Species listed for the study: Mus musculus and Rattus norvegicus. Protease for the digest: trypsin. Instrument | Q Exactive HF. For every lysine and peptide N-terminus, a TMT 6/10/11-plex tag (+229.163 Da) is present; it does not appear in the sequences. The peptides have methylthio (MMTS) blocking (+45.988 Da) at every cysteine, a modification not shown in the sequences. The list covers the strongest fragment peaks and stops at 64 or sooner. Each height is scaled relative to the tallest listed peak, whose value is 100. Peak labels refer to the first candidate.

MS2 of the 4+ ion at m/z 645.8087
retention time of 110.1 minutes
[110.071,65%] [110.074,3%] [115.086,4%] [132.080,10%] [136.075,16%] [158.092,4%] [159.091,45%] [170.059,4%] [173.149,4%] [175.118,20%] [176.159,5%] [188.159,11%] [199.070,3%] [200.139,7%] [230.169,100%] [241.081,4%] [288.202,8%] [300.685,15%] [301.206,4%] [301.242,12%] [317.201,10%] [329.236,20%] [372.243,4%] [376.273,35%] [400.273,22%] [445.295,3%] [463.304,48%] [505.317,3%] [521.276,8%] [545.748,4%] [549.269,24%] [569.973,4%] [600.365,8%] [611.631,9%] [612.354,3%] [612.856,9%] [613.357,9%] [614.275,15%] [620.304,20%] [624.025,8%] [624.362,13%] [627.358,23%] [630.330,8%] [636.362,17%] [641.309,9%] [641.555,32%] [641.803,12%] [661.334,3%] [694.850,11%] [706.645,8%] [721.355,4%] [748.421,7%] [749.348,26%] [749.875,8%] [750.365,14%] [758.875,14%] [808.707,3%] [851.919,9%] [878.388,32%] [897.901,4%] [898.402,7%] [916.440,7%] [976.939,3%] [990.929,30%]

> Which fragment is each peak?
* 376.273 = y1
* 463.304 = y2
* 600.365 = y3
* 300.685 = y3++
* 630.330 = y9++
* 694.850 = y10++
* 758.875 = y11++
* 851.919 = y12++
* 916.440 = y13++
* 329.236 = b1
* 400.273 = b2
* 549.269 = b3
* 620.304 = b4
* 749.348 = b5
* 878.388 = b6
* 897.901 = b13++
* 990.929 = b15++
* 706.645 = b16+++
* 445.295 = y2-H2O
* 749.875 = y11-H2O++
* 750.365 = y11-NH3++
* 301.242 = a1
* 521.276 = a3
* 721.355 = a5
* 641.309 = precursor-H2O++++
* 641.555 = precursor-NH3++++
* 110.071 = Imm-H
* 159.091 = Imm-W
* 230.169 = intact tag
* 641.803 = precursor-NH3++++ 13C
* 898.402 = b13++ 13C

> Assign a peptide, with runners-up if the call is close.
VACAEEWQESRTEGEHSK
Reliability: high, 99%
Next best: none